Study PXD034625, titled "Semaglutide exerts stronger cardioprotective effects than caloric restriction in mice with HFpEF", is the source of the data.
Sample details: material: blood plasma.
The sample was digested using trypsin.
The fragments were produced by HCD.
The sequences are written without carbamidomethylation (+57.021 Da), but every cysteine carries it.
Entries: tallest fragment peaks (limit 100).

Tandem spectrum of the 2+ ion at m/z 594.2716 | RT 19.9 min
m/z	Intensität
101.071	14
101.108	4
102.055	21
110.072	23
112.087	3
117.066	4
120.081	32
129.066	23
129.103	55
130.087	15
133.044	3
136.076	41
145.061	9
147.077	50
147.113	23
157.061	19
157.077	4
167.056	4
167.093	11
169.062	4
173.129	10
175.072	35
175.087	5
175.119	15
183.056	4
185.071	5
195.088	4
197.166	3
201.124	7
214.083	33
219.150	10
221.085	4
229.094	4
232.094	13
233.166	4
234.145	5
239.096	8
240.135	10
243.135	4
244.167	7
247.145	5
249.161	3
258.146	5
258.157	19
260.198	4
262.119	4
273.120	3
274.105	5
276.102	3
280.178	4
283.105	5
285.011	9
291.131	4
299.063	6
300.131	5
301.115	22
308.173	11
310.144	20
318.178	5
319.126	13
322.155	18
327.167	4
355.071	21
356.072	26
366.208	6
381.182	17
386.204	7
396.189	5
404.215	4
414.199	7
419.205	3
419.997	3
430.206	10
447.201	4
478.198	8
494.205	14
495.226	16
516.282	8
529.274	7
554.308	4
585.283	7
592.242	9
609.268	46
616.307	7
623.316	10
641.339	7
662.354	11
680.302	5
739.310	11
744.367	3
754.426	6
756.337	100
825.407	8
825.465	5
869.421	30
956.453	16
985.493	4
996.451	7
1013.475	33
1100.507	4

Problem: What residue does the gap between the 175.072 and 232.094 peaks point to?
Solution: The difference is 57.022, which corresponds to glycine (G), residue mass 57.021.

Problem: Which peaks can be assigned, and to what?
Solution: y6 at 756.34, y1-H2O at 129.10, a2 at 147.08, y5 at 609.27, b2 at 175.07, b3-H2O at 214.08, y9 at 1013.48, imm(F) at 120.08, y7 at 869.42, y1 at 147.11, b4-H2O at 301.12, y2 at 310.14, b2-H2O at 157.06, y3 at 381.18, y4 at 495.23, y8 at 956.45, y1-NH3 at 130.09, b3 at 232.09, b4 at 319.13, y6-NH3 at 739.31, int(GSL-H2O) at 240.14, int(SL-CO) at 173.13, y5-NH3 at 592.24, int(SG) at 145.06, y4-NH3 at 478.20, int(SL) at 201.12, y9-NH3 at 996.45, b5-H2O at 414.20, int(NNA) at 300.13, int(GSL) at 258.15, int(SG-CO) at 117.07, imm(K) at 101.11, int(FN) at 262.12, int(NN) at 229.09, y10 at 1100.51, a4 at 291.13, int(FNNA) at 447.20

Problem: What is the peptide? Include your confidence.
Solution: SSGSLFNNAM(diox)K
Assignment confidence: very likely, 90%

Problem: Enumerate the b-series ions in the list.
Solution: b2, b3 and b4.

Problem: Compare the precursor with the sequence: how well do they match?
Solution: Error in ppm: -0.2 (calculated m/z 594.2717).

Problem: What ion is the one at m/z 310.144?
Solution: Peak at m/z 310.144, assigned y2: the last 2 residues (MK), charge 1+.

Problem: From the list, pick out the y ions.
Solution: y1, y2, y3, y4, y5, y6, y7, y8, y9 and y10.